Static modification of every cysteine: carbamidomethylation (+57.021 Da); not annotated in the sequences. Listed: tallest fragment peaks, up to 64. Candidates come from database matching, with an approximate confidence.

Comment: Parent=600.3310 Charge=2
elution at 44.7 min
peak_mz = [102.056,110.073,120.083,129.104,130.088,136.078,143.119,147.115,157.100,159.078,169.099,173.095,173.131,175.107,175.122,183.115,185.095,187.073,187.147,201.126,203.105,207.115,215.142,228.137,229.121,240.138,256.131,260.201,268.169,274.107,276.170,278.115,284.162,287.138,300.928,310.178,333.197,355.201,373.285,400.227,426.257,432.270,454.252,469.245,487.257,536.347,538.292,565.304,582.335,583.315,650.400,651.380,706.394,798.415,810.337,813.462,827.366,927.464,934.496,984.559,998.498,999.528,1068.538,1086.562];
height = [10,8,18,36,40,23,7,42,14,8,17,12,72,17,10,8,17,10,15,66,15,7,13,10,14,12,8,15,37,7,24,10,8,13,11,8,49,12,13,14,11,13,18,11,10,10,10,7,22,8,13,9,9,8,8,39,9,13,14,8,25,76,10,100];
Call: ISGEYNYLIK (confident)
Modifications: none | Formula: C56H86N12O17 | Error: +20.0 ppm | Bonds covered: 8 of 9 | Observed mass: 1198.647 Da
Fragment matches:
| m/z | ion |
|---|---|
| 147.12 | y1 |
| 260.20 | y2 |
| 373.29 | y3 |
| 536.35 | y4 |
| 650.40 | y5 |
| 813.46 | y6 |
| 999.53 | y8 |
| 1086.56 | y9 |
| 201.13 | b2 |
| 827.37 | b7 |
| 129.10 | y1-H2O |
| 130.09 | y1-NH3 |
| 183.12 | b2-H2O |
| 240.14 | b3-H2O |
| 810.34 | b7-NH3 |
| 173.13 | a2 |
| 159.08 | internal GE-CO |
| 187.07 | internal GE |
| 274.11 | internal SGE |
| 278.12 | internal YN |
| 102.06 | E immonium |
| 136.08 | Y immonium |

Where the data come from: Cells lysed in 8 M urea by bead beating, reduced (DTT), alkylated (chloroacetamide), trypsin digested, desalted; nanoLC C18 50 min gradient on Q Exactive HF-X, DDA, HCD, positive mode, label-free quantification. Sample details: material: bacterial cells; medium: meat simulation medium; time: exponential growth phase. Enzymatic digestion was performed using trypsin. Spectra from Q Exactive HF-X, fragmentation method HCD.